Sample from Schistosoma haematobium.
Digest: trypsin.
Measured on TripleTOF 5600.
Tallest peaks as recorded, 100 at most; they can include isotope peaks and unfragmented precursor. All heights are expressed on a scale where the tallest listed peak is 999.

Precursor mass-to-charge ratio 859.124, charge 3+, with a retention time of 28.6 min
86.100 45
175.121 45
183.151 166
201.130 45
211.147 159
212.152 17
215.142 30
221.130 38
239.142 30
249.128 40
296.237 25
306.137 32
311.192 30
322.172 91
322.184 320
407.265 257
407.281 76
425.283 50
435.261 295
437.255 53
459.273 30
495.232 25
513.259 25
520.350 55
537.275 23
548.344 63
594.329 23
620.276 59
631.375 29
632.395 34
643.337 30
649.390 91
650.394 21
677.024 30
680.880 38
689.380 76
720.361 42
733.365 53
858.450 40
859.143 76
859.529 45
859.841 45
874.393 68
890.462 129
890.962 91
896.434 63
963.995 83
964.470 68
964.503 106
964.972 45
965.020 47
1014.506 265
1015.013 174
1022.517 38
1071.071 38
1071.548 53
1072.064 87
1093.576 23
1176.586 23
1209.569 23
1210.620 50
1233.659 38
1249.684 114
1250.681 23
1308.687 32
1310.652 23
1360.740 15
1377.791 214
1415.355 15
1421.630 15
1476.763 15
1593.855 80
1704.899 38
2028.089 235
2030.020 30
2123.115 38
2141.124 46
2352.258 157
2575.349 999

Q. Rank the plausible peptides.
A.
1) (-17.03)-QLPLITFGETDKPIYRPGEYVR (almost certain, 99%)

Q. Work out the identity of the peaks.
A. 175.121 is y1, 437.255 is y3, 720.361 is y6, 1249.684 is y10, 1377.791 is y11, 689.380 is y11(2+), 1593.855 is y13, 890.462 is y15(2+), 963.995 is y16(2+), 1014.506 is y17(2+), 2141.124 is y18, 1071.071 is y18(2+), 322.172 is b3, 435.261 is b4, 548.344 is b5, 649.390 is b6, 1022.517 is y8-17, 1360.740 is y11-17, 680.880 is y11-17(2+), 1704.899 is y14-18, 2123.115 is y18-18, 631.375 is b6-18, 1308.687 is b12-18, 407.265 is a4, 520.350 is a5, 86.100 is immonium L/I, 650.394 is b6+i, 890.962 is y15(2+)+i, 964.503 is y16(2+)+i, 1015.013 is y17(2+)+i, 1250.681 is y10+i